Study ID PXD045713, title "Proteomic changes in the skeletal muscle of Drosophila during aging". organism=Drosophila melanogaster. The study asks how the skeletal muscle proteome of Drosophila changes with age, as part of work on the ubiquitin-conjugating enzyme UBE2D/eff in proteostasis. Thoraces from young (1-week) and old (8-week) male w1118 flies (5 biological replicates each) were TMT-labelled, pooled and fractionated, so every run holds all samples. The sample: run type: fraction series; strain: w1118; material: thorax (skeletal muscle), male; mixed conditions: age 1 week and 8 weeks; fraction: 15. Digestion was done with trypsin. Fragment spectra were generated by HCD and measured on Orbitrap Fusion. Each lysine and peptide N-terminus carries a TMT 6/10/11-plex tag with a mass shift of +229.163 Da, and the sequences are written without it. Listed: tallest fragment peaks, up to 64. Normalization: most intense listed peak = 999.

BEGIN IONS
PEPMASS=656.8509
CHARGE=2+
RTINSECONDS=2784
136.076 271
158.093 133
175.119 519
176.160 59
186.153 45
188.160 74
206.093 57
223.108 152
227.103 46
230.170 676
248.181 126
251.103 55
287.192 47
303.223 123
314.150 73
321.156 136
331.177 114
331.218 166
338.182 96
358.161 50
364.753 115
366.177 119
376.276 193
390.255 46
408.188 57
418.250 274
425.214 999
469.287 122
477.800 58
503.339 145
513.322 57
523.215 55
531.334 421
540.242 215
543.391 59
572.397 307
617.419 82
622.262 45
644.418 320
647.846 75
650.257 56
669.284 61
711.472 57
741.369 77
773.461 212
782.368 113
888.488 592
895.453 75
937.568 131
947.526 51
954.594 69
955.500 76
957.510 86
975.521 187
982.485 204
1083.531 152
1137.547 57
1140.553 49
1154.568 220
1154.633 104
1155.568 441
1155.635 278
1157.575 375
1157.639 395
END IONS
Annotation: y1 at 175.119, y2 at 338.182, y3 at 425.214, y4 at 540.242, y5 at 669.284, y6 at 782.368, y7 at 895.453, y8 at 982.485, b1 at 331.218, b2 at 418.250, b3 at 531.334, b4 at 644.418, b5 at 773.461, b6 at 888.488, b7 at 975.521, y1-NH3 at 158.093, y2-NH3 at 321.156, y3-NH3 at 408.188, y4-NH3 at 523.215, b3-H2O at 513.322, b7-H2O at 957.510, a1 at 303.223, a2 at 390.255, a3 at 503.339, a7 at 947.526, prec-H2O 2+ at 647.846, internal SY-CO at 223.108, internal SY at 251.103, internal LED at 358.161, imm(Y) at 136.076, cleaved tag at 230.170
Possible identities:
1. TSILEDSYR | 99%
Calculated monoisotopic mass: 1311.6873 Da
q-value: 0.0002
Observed mass: 1311.687 Da